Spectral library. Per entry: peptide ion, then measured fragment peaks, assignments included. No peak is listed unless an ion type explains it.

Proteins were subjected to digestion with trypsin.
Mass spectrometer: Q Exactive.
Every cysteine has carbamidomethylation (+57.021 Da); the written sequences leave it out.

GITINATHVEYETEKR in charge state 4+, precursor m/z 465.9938
171.113,57.32 b2+
175.119,87.09 y1+
287.135,12.32 internal NAT
303.214,68.92 y2+
310.151,19.10 internal ATH
424.193,41.65 internal NATH
432.259,18.27 y3+
533.305,47.86 y4+
595.794,34.66 y9++
681.837,19.39 y11++
730.345,26.39 y12-NH3++
738.859,72.45 y12++
825.412,47.66 y6+
936.451,16.08 y7-H2O+
954.453,100.00 y7+
1053.523,83.29 y8+
1190.582,34.64 y9+
P(correct): 99%